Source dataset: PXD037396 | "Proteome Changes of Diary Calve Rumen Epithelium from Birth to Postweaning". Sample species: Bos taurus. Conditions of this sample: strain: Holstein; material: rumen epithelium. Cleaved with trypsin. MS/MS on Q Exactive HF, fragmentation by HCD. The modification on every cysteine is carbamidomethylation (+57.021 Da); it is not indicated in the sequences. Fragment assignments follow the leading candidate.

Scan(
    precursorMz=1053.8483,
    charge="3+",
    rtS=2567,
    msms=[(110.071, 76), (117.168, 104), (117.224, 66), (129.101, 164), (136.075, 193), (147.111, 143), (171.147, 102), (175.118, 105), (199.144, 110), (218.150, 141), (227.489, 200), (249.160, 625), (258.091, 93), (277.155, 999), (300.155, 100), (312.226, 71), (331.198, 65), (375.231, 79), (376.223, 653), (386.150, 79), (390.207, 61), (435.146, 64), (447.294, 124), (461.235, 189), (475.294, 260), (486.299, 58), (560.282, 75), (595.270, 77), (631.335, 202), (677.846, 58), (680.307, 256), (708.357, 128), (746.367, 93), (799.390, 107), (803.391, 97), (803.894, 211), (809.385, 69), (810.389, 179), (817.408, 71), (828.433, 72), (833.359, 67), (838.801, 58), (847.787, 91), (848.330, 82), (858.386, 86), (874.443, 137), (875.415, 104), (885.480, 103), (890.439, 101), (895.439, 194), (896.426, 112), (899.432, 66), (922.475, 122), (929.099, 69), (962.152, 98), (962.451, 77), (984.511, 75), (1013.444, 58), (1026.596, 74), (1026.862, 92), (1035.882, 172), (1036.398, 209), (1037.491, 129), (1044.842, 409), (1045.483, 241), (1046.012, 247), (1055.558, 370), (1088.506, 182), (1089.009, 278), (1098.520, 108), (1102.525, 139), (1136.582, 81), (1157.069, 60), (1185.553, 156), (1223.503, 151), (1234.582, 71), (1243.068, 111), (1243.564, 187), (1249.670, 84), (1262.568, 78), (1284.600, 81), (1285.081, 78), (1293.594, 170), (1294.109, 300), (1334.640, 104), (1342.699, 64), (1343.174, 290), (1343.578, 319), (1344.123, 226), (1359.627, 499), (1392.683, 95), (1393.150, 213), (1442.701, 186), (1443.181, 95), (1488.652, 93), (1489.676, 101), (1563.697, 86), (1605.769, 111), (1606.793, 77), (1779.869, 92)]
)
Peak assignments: 147.11 y1 +K, 218.15 y2 +A, 461.24 y4 +NE, 631.34 y6 +AV, 746.37 y7 +D, 875.42 y8 +E, 1102.53 y11 +GGL, 1262.57 y12 +C, 1359.63 y13 +P, 680.31 y13++, 1488.65 y14 +E, 1088.51 y20++, 1185.55 y22++ +GH, 1243.07 y23++ +D, 1293.59 y24++ +T, 1392.68 y26++ +VV, 277.16 b2 +YL, 376.22 b3 +V, 475.29 b4 +V, 984.51 b9, 129.10 y1-H2O, 858.39 y8-NH3, 1284.60 y24-H2O++, 1285.08 y24-NH3++, 249.16 a2, 447.29 a4, 300.16 LEG internal, 312.23 LVV internal, 110.07 immonium H, 136.08 immonium Y, 1089.01 y20++ M+1, 1243.56 y23++ M+1
Best match: YLVVVTDGHPLEGYKEPCGGLEDAVNEAK [99%]
Monoisotopic mass: 3158.5230 Da
Error: +0.0 ppm
Share of listed intensity explained: 44%
Backbone bonds with an ion: 17 of 28
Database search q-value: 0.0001
From protein: Collagen alpha-1(VI) chain (COL6A1, E1BI98)
Location: 152-180
Neutral mass: 3158.523 Da
Stretches of unproven order: Y1-L2, G8-H9, P10-K15, G19-L21, A24-V25, N26-E27